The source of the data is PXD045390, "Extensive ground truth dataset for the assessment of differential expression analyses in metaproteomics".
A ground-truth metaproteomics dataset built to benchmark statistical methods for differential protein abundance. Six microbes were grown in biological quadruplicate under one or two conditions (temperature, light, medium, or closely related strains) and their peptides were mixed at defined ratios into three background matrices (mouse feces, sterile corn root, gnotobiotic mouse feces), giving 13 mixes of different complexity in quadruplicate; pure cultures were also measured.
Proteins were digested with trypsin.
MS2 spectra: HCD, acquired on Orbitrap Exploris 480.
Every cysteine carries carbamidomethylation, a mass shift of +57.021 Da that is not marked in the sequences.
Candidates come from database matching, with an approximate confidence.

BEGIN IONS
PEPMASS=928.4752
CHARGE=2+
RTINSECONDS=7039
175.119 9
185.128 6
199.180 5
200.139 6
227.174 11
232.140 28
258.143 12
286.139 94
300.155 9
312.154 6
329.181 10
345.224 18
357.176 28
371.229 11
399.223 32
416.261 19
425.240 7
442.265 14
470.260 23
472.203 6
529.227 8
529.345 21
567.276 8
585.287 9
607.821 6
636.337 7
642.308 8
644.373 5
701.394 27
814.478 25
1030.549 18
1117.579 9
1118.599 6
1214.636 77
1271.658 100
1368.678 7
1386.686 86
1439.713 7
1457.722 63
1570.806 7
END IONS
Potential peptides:
#1 GDILADGPSTDLGDLALGR (confident)
Elemental formula: C78H130N22O30
Calculated monoisotopic mass: 1854.9323 Da
Error: +1.9 ppm
Share of listed intensity explained: 94%
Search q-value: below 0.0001
Peaks accounted for: 175.119 y1 | 232.140 y2 | 345.224 y3 | 416.261 y4 | 529.345 y5 | 644.373 y6 | 701.394 y7 | 814.478 y8 | 1030.549 y10 | 1117.579 y11 | 1214.636 y12 | 607.821 y12(2+) | 1271.658 y13 | 636.337 y13(2+) | 1386.686 y14 | 1457.722 y15 | 1570.806 y16 | 286.139 b3 | 399.223 b4 | 470.260 b5 | 585.287 b6 | 642.308 b7 | 1368.678 y14-H2O | 1439.713 y15-H2O | 567.276 b6-H2O | 258.143 a3 | 371.229 a4 | 442.265 a5 | 185.128 internal LA | 199.180 internal IL-CO | 227.174 internal IL | 300.155 internal LAD | 357.176 internal LADG